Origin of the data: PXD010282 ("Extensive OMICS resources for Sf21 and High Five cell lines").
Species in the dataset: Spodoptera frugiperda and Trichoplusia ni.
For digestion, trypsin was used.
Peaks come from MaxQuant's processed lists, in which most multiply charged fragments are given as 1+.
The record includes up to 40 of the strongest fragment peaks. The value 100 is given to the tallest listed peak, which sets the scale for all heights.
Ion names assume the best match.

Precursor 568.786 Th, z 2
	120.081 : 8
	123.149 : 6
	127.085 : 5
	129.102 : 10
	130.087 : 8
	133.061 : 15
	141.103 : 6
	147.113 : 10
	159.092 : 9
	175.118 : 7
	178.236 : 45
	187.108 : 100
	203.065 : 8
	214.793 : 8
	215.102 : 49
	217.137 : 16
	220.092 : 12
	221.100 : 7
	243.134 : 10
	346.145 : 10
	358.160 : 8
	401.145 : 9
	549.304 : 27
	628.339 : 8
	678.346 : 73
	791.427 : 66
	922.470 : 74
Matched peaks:
147.113 → y1
549.304 → y4
678.346 → y5
791.427 → y6
922.470 → y7
215.102 → b2
346.145 → b3
129.102 → y1-H2O
130.087 → y1-NH3
187.108 → a2
243.134 → internal-LE
159.092 → imm. W
Shortlist:
1. DVMLEAW(diox)LK (prob. 0.85)
Modified residues: dioxidation on W7 | Monoisotopic mass: 1135.5583 Da | Intensity explained: 73% | Backbone bonds with an ion: 5 of 8 | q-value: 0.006 | Order not fixed by the main ion series: D1-V2, A6-L8